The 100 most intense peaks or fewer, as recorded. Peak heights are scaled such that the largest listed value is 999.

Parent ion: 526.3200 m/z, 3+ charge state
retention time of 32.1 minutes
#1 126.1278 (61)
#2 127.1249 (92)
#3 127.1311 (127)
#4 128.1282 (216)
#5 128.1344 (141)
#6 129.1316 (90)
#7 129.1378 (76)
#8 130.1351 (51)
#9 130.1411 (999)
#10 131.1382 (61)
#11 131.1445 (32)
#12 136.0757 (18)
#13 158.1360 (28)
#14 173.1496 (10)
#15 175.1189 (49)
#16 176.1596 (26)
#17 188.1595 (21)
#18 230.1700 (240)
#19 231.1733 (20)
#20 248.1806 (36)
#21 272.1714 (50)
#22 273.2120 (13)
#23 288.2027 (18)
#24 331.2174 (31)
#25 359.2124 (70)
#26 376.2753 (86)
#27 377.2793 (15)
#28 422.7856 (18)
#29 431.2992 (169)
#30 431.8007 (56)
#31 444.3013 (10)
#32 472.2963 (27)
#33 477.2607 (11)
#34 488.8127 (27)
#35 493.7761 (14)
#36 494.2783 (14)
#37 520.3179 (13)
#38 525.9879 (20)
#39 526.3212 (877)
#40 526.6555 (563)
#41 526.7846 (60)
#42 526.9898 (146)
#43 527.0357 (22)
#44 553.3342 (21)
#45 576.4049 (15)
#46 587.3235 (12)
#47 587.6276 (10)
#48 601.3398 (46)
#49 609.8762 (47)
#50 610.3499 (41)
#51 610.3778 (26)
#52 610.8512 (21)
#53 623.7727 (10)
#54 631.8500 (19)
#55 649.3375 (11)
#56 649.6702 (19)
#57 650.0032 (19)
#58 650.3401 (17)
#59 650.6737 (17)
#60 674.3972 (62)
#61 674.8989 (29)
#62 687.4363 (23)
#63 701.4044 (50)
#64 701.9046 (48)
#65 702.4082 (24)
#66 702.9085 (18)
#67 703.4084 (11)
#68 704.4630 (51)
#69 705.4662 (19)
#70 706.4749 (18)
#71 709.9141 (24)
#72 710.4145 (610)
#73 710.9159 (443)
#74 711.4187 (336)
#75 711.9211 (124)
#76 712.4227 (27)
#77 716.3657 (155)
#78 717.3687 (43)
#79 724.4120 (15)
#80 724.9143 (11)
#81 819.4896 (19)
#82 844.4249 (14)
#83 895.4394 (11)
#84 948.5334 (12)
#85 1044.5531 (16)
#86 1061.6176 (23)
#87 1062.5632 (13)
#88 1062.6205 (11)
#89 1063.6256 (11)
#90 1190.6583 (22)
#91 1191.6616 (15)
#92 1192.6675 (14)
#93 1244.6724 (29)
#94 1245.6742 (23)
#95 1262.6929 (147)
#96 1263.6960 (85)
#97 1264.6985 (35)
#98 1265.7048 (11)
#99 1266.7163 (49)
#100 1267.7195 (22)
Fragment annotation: y1 +K[+229.1629] 376.2753, y3++ +QK[+229.1629] 431.2992, y4++ +D 488.8127, y5++ +E 553.3342, y6++ +L 609.8762, b1 +[+229.1629]-E 359.2124, b2 +L 472.2963, b3 +E 601.3398, b4 +D 716.3657, b5 +Q 844.4249, y3-NH3++ 422.7856, a1 331.2174, a2 444.3013, p-H2O+++ 520.3179, p+++ 526.3212, whole tag 230.1700, reporter 126.1278, reporter 127.1249, reporter 127.1311, reporter 128.1282, reporter 128.1344, reporter 129.1316, reporter 129.1378, reporter 130.1351, reporter 130.1411, reporter 131.1382, reporter 131.1445, whole tag isotope 231.1733, y1 isotope 377.2793, y3++ isotope 431.8007, p+++ isotope 526.6555, p+++ 2nd isotope 526.9898, y6++ isotope 610.3778, b4 isotope 717.3687
Putative peptide: [+229.1629]-ELEDQK[+229.1629]K[+229.1629]
Match confidence: 99%
Mods: a TMT 6/10/11-plex tag on the N-terminus, a TMT 6/10/11-plex tag on K6 and a TMT 6/10/11-plex tag on K7
Share of listed intensity explained: 60%
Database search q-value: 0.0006
Neutral mass: 1575.938 Da
Residues whose order the peaks leave open: none

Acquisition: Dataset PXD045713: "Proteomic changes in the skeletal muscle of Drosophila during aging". Organism of origin: Drosophila melanogaster. The study asks how the skeletal muscle proteome of Drosophila changes with age, as part of work on the ubiquitin-conjugating enzyme UBE2D/eff in proteostasis. Thoraces from young (1-week) and old (8-week) male w1118 flies (5 biological replicates each) were TMT-labelled, pooled and fractionated, so every run holds all samples. The sample: run type: fraction series; strain: w1118; material: thorax (skeletal muscle), male; mixed conditions: age 1 week and 8 weeks; fraction: 7. The peptides result from digestion with trypsin. Fragmentation by HCD; spectra measured on Orbitrap Fusion.